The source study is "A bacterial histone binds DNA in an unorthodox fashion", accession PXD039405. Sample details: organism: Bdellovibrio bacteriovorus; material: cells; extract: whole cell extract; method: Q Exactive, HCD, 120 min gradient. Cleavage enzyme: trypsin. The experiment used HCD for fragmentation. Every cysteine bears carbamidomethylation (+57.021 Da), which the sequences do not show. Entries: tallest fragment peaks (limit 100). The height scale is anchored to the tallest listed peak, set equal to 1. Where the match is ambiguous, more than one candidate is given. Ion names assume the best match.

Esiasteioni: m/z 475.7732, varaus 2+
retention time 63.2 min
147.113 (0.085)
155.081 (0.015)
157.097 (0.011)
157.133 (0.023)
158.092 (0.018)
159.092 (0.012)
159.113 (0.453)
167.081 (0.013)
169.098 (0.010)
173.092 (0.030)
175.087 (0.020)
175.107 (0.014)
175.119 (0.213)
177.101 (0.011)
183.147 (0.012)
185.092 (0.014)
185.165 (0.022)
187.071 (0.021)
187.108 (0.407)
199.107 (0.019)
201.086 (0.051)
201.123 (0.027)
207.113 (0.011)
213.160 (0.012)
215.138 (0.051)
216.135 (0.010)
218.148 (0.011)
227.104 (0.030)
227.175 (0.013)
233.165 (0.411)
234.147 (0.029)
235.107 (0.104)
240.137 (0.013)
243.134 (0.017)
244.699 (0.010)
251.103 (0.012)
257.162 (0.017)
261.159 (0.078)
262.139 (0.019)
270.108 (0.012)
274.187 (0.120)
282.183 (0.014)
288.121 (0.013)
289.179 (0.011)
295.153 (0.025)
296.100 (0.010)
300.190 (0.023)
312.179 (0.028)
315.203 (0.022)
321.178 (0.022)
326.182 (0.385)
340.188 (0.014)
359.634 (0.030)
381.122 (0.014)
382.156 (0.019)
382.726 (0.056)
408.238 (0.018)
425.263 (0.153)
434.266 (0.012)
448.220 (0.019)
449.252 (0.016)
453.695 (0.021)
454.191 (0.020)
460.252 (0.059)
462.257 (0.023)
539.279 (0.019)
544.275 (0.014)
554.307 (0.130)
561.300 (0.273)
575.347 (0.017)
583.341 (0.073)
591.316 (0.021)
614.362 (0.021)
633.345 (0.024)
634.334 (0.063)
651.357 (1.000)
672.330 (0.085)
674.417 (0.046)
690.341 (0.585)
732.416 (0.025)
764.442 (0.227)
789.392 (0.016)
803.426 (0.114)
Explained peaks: y1-17 = 158.092 | a2 = 159.113 | b2-18 = 169.098 | y1 = 175.119 | int VL-28 = 185.165 | b2 = 187.108 | int PE-28 = 199.107 | int VL = 213.160 | int EL-28 = 215.138 | int PE = 227.104 | int EL = 243.134 | b3-18 = 282.183 | y2-17 = 295.153 | b3 = 300.190 | y2 = 312.179 | y5(2+) = 326.182 | int LPE = 340.188 | y6(2+) = 382.726 | y3-17 = 408.238 | y3 = 425.263 | y4 = 554.307 | y5-18 = 633.345 | y5-17 = 634.334 | y5 = 651.357 | y6 = 764.442
Proposed peptide: SVLPELHR
Match confidence: 99%
Close rivals: nothing close
Monoisotopic mass: 949.5345 Da
Precursor error: -2.8 ppm
Explained intensity: 54%
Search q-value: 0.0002
Source protein: protein-glutamate O-methyltransferase (B9G79_02150, A0A1Z3N4Q1)
Taxon: Bdellovibrio bacteriovorus